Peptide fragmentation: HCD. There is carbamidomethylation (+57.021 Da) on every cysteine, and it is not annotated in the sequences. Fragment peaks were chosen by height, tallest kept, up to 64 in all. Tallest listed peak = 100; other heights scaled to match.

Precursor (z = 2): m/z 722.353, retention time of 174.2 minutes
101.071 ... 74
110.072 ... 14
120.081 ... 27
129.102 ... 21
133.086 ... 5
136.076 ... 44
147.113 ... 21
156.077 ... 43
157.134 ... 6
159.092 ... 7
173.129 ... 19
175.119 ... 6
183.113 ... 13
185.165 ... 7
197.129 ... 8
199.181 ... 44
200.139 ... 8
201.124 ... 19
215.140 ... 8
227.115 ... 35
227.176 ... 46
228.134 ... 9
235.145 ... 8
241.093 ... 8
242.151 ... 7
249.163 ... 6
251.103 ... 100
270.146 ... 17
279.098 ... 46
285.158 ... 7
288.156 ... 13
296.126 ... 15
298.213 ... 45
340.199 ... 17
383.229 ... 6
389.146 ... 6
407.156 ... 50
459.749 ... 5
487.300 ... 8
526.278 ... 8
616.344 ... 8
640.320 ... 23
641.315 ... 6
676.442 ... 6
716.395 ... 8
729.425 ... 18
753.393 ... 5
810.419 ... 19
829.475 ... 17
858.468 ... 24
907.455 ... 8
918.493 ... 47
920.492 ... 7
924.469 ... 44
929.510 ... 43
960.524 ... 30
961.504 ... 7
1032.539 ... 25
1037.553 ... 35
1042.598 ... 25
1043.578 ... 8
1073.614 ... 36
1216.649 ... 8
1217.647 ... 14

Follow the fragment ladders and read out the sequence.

The neutral mass of the precursor (m/z 722.353, 2+) is 1442.691 Da.

The y-ion series, read from the C-terminus, with a start of 19.018 (water plus a proton):
y1 156.077: +137.059 = H
y2 227.115: +71.038 = A
y3 340.199: +113.084 = L/I
y4 526.278: +186.079 = W
y5 640.320: +114.042 = N
y7 810.419: +170.099 = a gap consistent with A + V, or G + L/I
y8 924.469: +114.050 = N
y9 1037.553: +113.084 = L/I
Final y -> MH+: 406.15 = an unread stretch

From the N-terminus, the b series, with one proton (1.007) as its origin:
b2 279.098: +278.091 = a gap consistent with D + Y, or F + M, or M + M(+15.99)
b3 407.156: +128.058 = Q

Combined: [278.091]QLN[170.099]NWLAH. These steps give only the mass of each gap. Any L could be I.

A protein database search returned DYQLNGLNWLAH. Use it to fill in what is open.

DY accounts for the 278.091 gap (calc. 278.090).
GL accounts for the 170.099 gap (calc. 170.106).
Whole peptide: calculated 1442.694 Da, measured 1442.691.

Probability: 99%
Peaks accounted for:
ion	m/z
y1 +H	156.077
y2 +A	227.115
y3 +L	340.199
y4 +W	526.278
y5 +N	640.320
y7 +GL	810.419
y8 +N	924.469
y9 +L	1037.553
b2 +DY	279.098
b3 +Q	407.156
b3-H2O	389.146
a2	251.103
int. LNG	285.158
Imm-Q	101.071
Imm-H	110.072
Imm-Y	136.076
Imm-W	159.092